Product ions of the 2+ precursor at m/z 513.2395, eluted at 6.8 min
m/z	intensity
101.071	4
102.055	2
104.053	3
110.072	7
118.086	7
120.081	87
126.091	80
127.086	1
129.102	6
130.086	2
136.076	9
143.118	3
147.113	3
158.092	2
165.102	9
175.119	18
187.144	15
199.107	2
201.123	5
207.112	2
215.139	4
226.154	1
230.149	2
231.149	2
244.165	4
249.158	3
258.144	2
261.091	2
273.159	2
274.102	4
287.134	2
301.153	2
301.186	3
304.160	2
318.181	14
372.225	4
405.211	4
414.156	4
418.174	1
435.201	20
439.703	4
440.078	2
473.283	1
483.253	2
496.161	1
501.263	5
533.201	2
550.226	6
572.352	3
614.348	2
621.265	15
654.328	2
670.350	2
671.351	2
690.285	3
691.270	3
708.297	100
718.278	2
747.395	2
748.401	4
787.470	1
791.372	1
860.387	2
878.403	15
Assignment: FK[Acetyl]SADMER
Estimated probability: 99%
Other contenders: -
Modifications: acetylation on K2 | Chemical formula: C43H68N12O15S | Monoisotopic mass: 1024.4648 Da | Precursor error: -0.3 ppm | Bonds covered: 7 of 7 | Organism: Streptomyces coelicolor | Neutral mass: 1024.464 Da
Marked peaks: {"imm(E)": 102.055, "imm(M)": 104.053, "imm(F)": 120.081, "imm(K(ac)-NH3)": 126.091, "imm(K(ac))": 143.118, "y1-NH3": 158.092, "y1": 175.119, "int(K[Acetyl]S-CO)": 230.149, "int(K[Acetyl]S)": 258.144, "int(ME)": 261.091, "int(SAD)": 274.102, "y2-NH3": 287.134, "b2-NH3": 301.153, "y2": 304.160, "b2": 318.181, "b3": 405.211, "y3-NH3": 418.174, "y3": 435.201, "y7²⁺": 439.703, "y4-NH3": 533.201, "y4": 550.226, "y5": 621.265, "y6-H2O": 690.285, "y6-NH3": 691.270, "y6": 708.297, "y7-H2O": 860.387, "y7": 878.403}

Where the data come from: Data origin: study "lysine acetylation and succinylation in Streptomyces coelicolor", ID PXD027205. The specimen is from Streptomyces coelicolor. The sample: strain: M145; material: mycelium cells; medium: TSB with 50 mM glucose; time: log phase, 2 days. Cleaved with trypsin. MS2 spectra: HCD, acquired on Q Exactive HF-X.